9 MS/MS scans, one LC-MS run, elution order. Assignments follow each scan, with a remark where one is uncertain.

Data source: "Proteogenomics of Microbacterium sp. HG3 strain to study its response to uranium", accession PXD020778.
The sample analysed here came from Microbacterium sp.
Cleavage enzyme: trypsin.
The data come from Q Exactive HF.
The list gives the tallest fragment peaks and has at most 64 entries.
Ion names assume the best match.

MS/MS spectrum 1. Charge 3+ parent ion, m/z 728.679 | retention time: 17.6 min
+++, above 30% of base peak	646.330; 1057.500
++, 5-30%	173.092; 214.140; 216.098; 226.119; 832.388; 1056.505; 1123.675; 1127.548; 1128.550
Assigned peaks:
  646.330 y5
  832.388 y7
  1057.500 y9
  1128.550 y10
  1056.505 b11
  1127.548 b12
  216.098 internal-SQ
  226.119 internal-PQ
Assignment: KPSAGASQEAEAPQADC[Carbamidomethyl]PELK
Probability correct: 60%

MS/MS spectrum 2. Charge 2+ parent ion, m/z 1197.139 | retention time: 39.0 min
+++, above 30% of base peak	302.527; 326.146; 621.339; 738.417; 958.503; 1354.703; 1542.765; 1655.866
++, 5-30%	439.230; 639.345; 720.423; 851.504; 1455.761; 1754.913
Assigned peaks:
  958.503 y10
  1354.703 y14
  1455.761 y15
  1542.765 y16
  1655.866 y17
  1754.913 y18
  326.146 b3
  439.230 b4
  639.345 b6
  738.417 b7
  851.504 b8
  621.339 b6-H2O
Assignment: TSHITVVLSTPEVAPAAAGDSNKK
Probability correct: 90%

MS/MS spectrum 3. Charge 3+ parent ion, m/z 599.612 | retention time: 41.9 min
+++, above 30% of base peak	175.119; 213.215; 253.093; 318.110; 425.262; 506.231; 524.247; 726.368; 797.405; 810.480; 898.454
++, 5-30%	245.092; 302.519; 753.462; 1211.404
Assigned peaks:
  175.119 y1
  425.262 y3
  726.368 y5
  797.405 y6
  898.454 y7
  253.093 b2
  524.247 b5
  506.231 b5-H2O
Assignment: HDVATPMM[Oxidation]TAWDLHR
Probability correct: 50%
Close rivals: HDVATPM[Oxidation]MTAWDLHR (confidence 45%)
Same sequence; the site is what is uncertain.

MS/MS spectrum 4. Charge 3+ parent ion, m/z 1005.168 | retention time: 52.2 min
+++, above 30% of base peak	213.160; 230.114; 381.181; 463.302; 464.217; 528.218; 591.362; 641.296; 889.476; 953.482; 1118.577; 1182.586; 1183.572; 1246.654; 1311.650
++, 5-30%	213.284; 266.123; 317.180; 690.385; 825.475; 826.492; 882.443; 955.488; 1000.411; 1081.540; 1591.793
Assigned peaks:
  381.181 y3
  528.218 y4
  641.296 y5
  882.443 y7
  953.482 y8
  1081.540 y9
  1182.586 y10
  213.160 b2
  463.302 b4
  591.362 b5
  825.475 b7
  317.180 y3-CH4SO
  464.217 y4-CH4SO
  690.385 y6-CH4SO
  1246.654 y11-CH4SO
  230.114 internal-QT
  266.123 internal-HQ
Assignment: VLLHQPHGGFGGTSSDIQTQAQLIM[Oxidation]SM[Oxidation]K
Probability correct: 90%

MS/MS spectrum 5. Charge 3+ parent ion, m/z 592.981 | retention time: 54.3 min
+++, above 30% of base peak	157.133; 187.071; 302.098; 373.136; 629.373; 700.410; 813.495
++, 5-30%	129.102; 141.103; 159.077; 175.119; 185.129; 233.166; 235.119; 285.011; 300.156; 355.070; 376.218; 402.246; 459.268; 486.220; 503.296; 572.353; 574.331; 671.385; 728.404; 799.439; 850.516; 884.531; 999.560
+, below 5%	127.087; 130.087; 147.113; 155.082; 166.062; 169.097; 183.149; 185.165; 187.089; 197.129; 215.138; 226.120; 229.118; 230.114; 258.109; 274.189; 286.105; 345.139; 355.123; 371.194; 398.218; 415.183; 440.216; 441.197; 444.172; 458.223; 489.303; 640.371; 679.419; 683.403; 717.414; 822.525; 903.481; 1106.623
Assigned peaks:
  147.113 y1
  376.218 y4
  489.303 y5
  717.414 y7
  903.481 y9
  398.218 b3
  129.102 y1-H2O
  130.087 y1-NH3
  233.166 a2
Assignment: LFHPHELDADLLTGAK
Probability correct: 90%
Probable co-eluting peptide: DADALAGLGQVR/2 at m/z 593.31, with y1 175.119, b2 187.071, y2 274.189, b3 302.098, b4 373.136, y3 402.246, y4 459.268, b5 486.220, y5 572.353, y6 629.373, y7 700.410, y8 813.495, y9 884.531, y10 999.560

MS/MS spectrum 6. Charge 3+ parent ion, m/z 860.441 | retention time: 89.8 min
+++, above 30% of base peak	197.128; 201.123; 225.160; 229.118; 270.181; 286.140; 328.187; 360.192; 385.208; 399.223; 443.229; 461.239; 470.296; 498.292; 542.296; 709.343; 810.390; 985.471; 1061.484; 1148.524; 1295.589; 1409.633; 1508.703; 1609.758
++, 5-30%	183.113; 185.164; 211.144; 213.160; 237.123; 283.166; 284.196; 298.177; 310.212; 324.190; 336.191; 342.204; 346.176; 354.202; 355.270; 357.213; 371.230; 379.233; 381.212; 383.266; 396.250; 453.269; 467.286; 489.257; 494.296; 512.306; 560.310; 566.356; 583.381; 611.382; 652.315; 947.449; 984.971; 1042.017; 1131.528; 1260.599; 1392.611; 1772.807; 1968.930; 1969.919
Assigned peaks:
  489.257 y4
  652.315 y5
  709.343 y6
  810.390 y7
  947.449 y8
  1061.484 y9
  1148.524 y10
  1295.589 y11
  1409.633 y12
  1508.703 y13
  1609.758 y14
  1772.807 y15
  1968.930 y17
  984.971 y17²⁺
  270.181 b3
  399.223 b4
  498.292 b5
  611.382 b6
  1392.611 y12-NH3
  381.212 b4-H2O
  371.230 a4
  470.296 a5
  583.381 a6
  183.113 internal-TV-H2O
  185.164 internal-VL-CO
  197.128 internal-PV
  201.123 internal-TV
  211.144 internal-LP
  213.160 internal-VL
  229.118 internal-VE
  286.140 internal-GVE
  310.212 internal-VLP
  324.190 internal-EVL-H2O
  328.187 internal-VEV
  342.204 internal-EVL
  360.192 internal-PVY
  385.208 internal-GVEV
  461.239 internal-PVYT
  560.310 internal-PVYTV
  985.471 y17²⁺ isotope
  1969.919 y17 isotope
Assignment: IGVEVLPVYTVNFSNHTGYGAWR
Probability correct: 99%

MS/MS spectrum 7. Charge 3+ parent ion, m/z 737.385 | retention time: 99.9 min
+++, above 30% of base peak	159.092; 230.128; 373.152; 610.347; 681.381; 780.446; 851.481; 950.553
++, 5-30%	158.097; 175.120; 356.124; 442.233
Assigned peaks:
  175.120 y1
  610.347 y6
  681.381 y7
  780.446 y8
  851.481 y9
  950.553 y10
  373.152 b3
  230.128 a2
  159.092 imm(W)
Assignment: WADITGMTAAELVAVAGAHAVR
Probability correct: 90%

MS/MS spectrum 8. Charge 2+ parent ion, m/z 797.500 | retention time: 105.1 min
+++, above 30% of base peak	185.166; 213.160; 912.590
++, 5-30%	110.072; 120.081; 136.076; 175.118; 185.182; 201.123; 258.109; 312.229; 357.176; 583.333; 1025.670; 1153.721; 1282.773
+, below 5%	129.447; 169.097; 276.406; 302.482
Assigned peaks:
  175.118 y1
  912.590 y8
  1025.670 y9
  1153.721 y10
  1282.773 y11
  213.160 b2
  312.229 b3
  185.166 a2
  201.123 internal-TV
  258.109 internal-EQ
  357.176 internal-VEQ
Assignment: VLVEQLPTVTLLLR
Probability correct: 90%

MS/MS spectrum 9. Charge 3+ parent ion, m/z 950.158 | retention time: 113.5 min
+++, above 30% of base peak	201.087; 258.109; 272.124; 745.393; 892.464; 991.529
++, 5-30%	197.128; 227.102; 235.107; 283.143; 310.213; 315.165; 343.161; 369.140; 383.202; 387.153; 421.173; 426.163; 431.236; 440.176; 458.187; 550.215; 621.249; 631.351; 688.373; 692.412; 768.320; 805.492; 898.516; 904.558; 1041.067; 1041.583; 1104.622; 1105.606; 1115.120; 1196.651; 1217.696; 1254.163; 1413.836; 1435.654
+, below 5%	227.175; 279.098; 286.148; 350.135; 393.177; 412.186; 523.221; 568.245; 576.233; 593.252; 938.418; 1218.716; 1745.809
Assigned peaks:
  431.236 y4
  631.351 y6
  688.373 y7
  745.393 y8
  892.464 y9
  991.529 y10
  1104.622 y11
  1217.696 y12
  1413.836 y14
  898.516 y17²⁺
  1041.067 y20²⁺
  201.087 b2
  272.124 b3
  343.161 b4
  458.187 b5
  621.249 b6
  768.320 b7
  938.418 b9
  1435.654 b13
  286.148 y2-NH3
  1105.606 y21-H2O²⁺
  440.176 b5-H2O
  315.165 a4
  593.252 a6
  197.128 internal-PV
  227.102 internal-PE
  227.175 internal-LL
  258.109 internal-AAD
  279.098 internal-DY
  310.213 internal-PVL
  350.135 internal-ADY
  383.202 internal-PER
  387.153 internal-EAAD
  421.173 internal-AADY
  426.163 internal-DYF
  692.412 internal-PERPVL
Assignment: AEAADYFGLDPERPVLLVFGGSLGAQR
Probability correct: 99%